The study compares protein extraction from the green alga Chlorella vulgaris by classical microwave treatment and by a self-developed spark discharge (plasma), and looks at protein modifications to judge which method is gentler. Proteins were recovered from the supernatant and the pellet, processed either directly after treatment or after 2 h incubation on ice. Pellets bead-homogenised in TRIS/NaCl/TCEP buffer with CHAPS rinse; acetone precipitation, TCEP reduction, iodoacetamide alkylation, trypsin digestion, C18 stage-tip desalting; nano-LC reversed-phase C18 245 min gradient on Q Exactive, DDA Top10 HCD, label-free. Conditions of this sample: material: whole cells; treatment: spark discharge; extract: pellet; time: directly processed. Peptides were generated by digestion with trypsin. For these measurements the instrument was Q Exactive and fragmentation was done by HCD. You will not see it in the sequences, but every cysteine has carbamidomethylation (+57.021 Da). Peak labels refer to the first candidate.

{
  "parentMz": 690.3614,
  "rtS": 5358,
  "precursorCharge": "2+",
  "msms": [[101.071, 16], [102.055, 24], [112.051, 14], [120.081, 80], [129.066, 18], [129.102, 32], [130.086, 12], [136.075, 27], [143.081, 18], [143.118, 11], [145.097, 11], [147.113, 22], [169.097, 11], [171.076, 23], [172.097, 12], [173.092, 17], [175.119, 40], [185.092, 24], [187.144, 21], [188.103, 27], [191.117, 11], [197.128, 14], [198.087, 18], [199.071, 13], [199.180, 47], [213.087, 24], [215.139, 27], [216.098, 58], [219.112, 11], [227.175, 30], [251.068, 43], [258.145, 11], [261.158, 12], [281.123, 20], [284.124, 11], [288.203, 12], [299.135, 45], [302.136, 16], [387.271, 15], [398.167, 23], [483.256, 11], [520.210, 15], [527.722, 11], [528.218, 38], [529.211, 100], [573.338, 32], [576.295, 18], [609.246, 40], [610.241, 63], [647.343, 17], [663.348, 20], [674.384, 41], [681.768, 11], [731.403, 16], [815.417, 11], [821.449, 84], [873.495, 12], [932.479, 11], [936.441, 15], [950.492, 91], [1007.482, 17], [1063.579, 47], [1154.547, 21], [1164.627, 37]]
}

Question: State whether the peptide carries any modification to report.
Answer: No, nothing to report.

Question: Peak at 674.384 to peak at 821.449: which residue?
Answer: The residue mass of phenylalanine (F) is 147.068, which matches the gap of 147.065.

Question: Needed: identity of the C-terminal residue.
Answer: Arginine, symbol R.

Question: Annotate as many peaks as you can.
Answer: 175.12 = y(1) +R, 288.20 = y(2) +L, 387.27 = y(3) +V, 573.34 = y(5) +GE, 674.38 = y(6) +T, 821.45 = y(7) +F, 950.49 = y(8) +E, 1063.58 = y(9) +L, 1164.63 = y(10) +T, 216.10 = b(2) +NT, 932.48 = y(8)-H2O, 198.09 = b(2)-H2O, 199.07 = b(2)-NH3, 299.14 = b(3)-H2O, 188.10 = a(2), 102.06 = imm(E), 120.08 = imm(F)

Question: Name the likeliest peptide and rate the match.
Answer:
#1 NTTLEFTGEVLR | very strong, 99%
Probable co-eluting peptide: LLFADSAGPSFQK [z=2] - 147.11 = y(1), 227.18 = b(2), 647.34 = b(6), 663.35 = y(6), 936.44 = y(9), 1007.48 = y(10), 1154.55 = y(11)